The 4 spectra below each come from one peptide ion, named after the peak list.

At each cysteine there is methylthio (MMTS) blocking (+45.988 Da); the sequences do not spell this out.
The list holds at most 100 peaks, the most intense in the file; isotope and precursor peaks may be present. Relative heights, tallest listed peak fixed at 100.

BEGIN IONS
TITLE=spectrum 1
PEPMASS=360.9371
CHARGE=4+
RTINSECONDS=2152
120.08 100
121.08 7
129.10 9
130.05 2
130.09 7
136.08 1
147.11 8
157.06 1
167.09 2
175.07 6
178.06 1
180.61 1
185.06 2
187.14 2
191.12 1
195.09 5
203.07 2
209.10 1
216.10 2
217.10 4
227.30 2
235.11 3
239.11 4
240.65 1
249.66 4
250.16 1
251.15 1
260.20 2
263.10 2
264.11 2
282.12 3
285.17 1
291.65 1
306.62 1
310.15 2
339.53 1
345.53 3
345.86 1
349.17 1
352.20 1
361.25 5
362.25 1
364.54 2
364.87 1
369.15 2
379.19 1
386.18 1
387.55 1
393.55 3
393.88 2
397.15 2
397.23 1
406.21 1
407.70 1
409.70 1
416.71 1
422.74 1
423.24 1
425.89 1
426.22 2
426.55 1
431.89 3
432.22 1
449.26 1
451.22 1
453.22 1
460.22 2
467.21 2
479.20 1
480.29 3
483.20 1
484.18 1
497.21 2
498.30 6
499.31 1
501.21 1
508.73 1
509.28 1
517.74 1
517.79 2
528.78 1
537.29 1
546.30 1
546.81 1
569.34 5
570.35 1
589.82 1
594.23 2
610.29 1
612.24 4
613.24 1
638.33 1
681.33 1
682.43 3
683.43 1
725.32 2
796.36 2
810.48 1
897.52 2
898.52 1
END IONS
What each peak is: y1 +K 147.11; y2 +L 260.20; y4 +HT 498.30; y4++ 249.66; y5 +A 569.34; y5++ 285.17; y6 +L 682.43; y7 +Q 810.48; y8 +S 897.52; y8++ 449.26; y9++ +H 517.79; y9+++ 345.53; y10++ +G 546.30; y10+++ 364.54; y11++ +S 589.82; y11+++ 393.55; y12+++ +D 431.89; b2 +FD 263.10; y1-H2O 129.10; y1-NH3 130.09; y4-H2O 480.29; y4-H2O++ 240.65; y7-NH3++ 397.23; y12-H2O++ 638.33; a2 235.11; int. GH-CO 167.09; int. DS-CO 175.07; int. DS-H2O 185.06; int. GH 195.09; int. DS 203.07; int. AH 209.10; int. SQ 216.10; int. HT 239.11; int. SGH-H2O 264.11; int. SGH 282.12; int. AHT 310.15; int. HTL 352.20; int. SGHS 369.15; int. DSGH 397.15; int. LAHT 423.24; immonium F 120.08; immonium F 13C 121.08; y4++ 13C 250.16; y9+++ 13C 345.86; y10+++ 13C 364.87; y11+++ 13C 393.88; y12+++ 13C 432.22; y4 13C 499.31; y10++ 13C 546.81; y5 13C 570.35; y6 13C 683.43; y8 13C 898.52
Putative peptide: FDSGHSQLAHTLK
Confidence: 99%
Could also be: none
Share of listed intensity explained: 77%; Observed mass: 1439.719 Da

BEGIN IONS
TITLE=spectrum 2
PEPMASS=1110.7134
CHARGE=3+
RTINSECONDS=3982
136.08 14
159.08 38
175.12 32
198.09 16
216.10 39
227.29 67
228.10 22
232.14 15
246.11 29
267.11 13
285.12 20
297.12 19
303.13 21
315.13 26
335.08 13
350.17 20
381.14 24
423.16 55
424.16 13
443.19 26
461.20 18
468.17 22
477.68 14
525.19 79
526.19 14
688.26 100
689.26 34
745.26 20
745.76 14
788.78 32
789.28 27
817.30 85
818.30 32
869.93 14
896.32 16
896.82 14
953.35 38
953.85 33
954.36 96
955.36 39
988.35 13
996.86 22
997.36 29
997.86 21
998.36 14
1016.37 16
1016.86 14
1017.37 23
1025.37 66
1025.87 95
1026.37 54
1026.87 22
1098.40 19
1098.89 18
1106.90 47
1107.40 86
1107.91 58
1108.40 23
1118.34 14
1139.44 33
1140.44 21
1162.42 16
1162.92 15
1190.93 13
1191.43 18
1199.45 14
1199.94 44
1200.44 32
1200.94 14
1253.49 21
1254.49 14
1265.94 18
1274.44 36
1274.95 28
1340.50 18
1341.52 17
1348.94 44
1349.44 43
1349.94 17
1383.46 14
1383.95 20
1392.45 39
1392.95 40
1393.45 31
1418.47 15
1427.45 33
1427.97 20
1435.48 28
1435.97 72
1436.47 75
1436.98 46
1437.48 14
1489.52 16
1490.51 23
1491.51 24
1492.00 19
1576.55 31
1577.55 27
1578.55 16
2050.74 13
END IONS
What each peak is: y1 +R 175.12; y2 +G 232.14; y3 +C 381.14; y4 +S 468.17; y5 +G 525.19; y6 +Y 688.26; y7 +E 817.30; y8 +H 954.36; y8++ 477.68; y10 +GQ 1139.44; y11 +N 1253.49; y13 +CS 1489.52; y13++ 745.26; y14 +S 1576.55; y14++ 788.78; y16++ +SQ 896.32; y18++ +GG 953.35; y19++ +S 996.86; y20++ +G 1025.37; y21++ +Y 1106.90; y23++ +GQ 1199.45; y27++ 1435.48; b2 +TG 159.08; b3 +S 246.11; b5 +SQ 461.20; b11 1118.34; y19-NH3++ 988.35; y20-H2O++ 1016.37; y21-NH3++ 1098.40; y22-NH3++ 1162.42; y23-NH3++ 1190.93; y26-NH3++ 1383.46; y28-H2O++ 1490.51; b3-H2O 228.10; b4-H2O 315.13; b5-H2O 443.19; int. SQ-H2O 198.09; int. SQ 216.10; int. HE 267.11; int. SSQ-H2O 285.12; int. SSQ 303.13; int. CGQ 335.08; immonium Y 136.08; y5 13C 526.19; y6 13C 689.26; y13++ 13C 745.76; y14++ 13C 789.28; y7 13C 818.30; y16++ 13C 896.82; y18++ 13C 953.85; y8 13C 955.36; y19++ 13C 997.36; y19++ 13C2 997.86; y19++ 13C3 998.36; y20++ 13C 1025.87; y20++ 13C2 1026.37; y20++ 13C3 1026.87; y21-NH3++ 13C 1098.89; y21++ 13C 1107.40; y21++ 13C2 1107.91; y21++ 13C3 1108.40; y10 13C 1140.44; y22-NH3++ 13C 1162.92; y23-NH3++ 13C 1191.43; y11 13C 1254.49; y26-NH3++ 13C 1383.95; y14 13C 1577.55; y14 13C2 1578.55
Putative peptide: TGSSQSSCCGQYGSGGSQSCSNGQHEYGSCGR
Confidence: 99%
Could also be: none
Share of listed intensity explained: 68%; Observed mass: 3329.118 Da

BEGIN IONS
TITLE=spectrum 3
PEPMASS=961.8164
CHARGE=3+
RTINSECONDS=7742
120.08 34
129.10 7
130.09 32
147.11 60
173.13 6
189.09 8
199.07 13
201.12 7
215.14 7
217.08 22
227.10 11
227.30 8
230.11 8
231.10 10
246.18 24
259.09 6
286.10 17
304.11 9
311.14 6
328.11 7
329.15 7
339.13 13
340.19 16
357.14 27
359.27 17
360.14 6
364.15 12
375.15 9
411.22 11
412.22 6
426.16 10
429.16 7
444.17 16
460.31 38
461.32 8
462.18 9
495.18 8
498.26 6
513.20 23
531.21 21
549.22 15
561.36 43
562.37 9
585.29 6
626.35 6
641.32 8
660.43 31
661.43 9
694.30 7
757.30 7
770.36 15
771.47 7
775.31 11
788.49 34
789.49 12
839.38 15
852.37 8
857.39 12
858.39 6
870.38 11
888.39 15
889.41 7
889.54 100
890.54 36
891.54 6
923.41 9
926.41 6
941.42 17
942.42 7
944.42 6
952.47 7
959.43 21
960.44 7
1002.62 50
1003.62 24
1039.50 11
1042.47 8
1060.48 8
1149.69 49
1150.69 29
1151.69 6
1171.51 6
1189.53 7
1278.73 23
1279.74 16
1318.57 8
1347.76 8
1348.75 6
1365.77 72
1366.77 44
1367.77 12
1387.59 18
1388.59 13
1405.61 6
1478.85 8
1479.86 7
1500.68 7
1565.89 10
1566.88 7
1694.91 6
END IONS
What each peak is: y1 +K 147.11; y2 +V 246.18; y3 +L 359.27; y4 +T 460.31; y5 +T 561.36; y6 +V 660.43; y7 +Q 788.49; y8 +T 889.54; y9 +L 1002.62; y10 +F 1149.69; y11 +E 1278.73; y12 +S 1365.77; y13 +I 1478.85; y14 +S 1565.89; y15 +E 1694.91; b2 +ES 217.08; b3 +S 304.11; b4 +A 375.15; b5 +S 462.18; b6 +S 549.22; b8 +PE 775.31; b9 +L 888.39; b10 +A 959.43; b11 +T 1060.48; b12 +E 1189.53; b13 +E 1318.57; b14 +S 1405.61; y1-H2O 129.10; y1-NH3 130.09; y7-NH3 771.47; y12-H2O 1347.76; b2-H2O 199.07; b3-H2O 286.10; b4-H2O 357.14; b5-H2O 444.17; b6-H2O 531.21; b8-H2O 757.30; b9-H2O 870.38; b10-H2O 941.42; b11-H2O 1042.47; b12-H2O 1171.51; b14-H2O 1387.59; b15-H2O 1500.68; a2 189.09; int. SI-CO 173.13; int. SI 201.12; int. LT 215.14; int. PE 227.10; int. TQ 230.11; int. TE 231.10; int. EE 259.09; int. PEL 340.19; int. TEE 360.14; int. SEF 364.15; int. PELA 411.22; int. PELATE 641.32; immonium F 120.08; y4 13C 461.32; y5 13C 562.37; y6 13C 661.43; y7 13C 789.49; y8 13C 890.54; y8 13C2 891.54; b10-H2O 13C 942.42; b10 13C 960.44; y9 13C 1003.62; y10 13C 1150.69; y10 13C2 1151.69; y11 13C 1279.74; y12-H2O 13C 1348.75; y12 13C 1366.77; y12 13C2 1367.77; b14-H2O 13C 1388.59; y13 13C 1479.86; y14 13C 1566.88
Putative peptide: ESSASSPELATEESISEFLTQVTTLVK
Confidence: 99%
Could also be: none
Share of listed intensity explained: 86%; Observed mass: 2882.427 Da

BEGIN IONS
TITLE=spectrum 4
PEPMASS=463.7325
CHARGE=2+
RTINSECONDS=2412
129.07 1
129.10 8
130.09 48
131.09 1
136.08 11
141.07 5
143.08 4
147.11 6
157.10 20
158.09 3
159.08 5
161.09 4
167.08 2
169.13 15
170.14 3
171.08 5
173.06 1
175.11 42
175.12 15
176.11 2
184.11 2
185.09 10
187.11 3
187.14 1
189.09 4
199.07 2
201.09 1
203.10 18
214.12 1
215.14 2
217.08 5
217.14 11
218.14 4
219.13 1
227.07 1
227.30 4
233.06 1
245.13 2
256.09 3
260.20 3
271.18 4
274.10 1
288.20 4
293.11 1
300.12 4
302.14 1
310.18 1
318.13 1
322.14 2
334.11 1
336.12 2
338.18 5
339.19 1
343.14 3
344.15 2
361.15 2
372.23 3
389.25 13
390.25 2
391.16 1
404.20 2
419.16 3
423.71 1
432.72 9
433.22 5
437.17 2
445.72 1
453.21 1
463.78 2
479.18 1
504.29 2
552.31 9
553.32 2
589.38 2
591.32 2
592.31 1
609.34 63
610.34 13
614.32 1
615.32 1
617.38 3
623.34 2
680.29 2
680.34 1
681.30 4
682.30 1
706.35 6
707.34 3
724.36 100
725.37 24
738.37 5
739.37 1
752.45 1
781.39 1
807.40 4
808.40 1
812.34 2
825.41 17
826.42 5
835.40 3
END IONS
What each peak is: y1 +R 175.12; y2 +L 288.20; y3 +T 389.25; y4 +Y 552.31; y5 +G 609.34; y6 +D 724.36; y7 +T 825.41; b2 +TT 203.10; b3 +D 318.13; y1-NH3 158.09; y2-NH3 271.18; y3-NH3 372.23; y5-H2O 591.32; y5-NH3 592.31; y6-H2O 706.35; y6-NH3 707.34; y7-H2O 807.40; y7-H2O++ 404.20; b2-H2O 185.09; b3-H2O 300.12; a2 175.11; int. DG 173.06; int. TL-CO 187.14; int. TD-CO 189.09; int. TD-H2O 199.07; int. TL 215.14; int. TD 217.08; int. TDG-H2O 256.09; int. TDG 274.10; int. GYT 322.14; int. DGY 336.12; int. TDGY 437.17; immonium Y 136.08; a2 13C 176.11; y3 13C 390.25; y4 13C 553.32; y5 13C 610.34; y6 13C 725.37; y7-H2O 13C 808.40; y7 13C 826.42
Putative peptide: TTDGYTLR
Confidence: 99%
Could also be: none
Share of listed intensity explained: 64%; Observed mass: 925.450 Da

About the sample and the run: The sample under study is from Arabidopsis thaliana. Experimental condition: strain: Col-0; material: seedlings, 7-day-old; extract: streptavidin pull-down of biotinylated proteins, on-bead trypsin digest. Peptides were generated by digestion with trypsin. The spectra come from Orbitrap Exploris 480, and fragmentation was by HCD.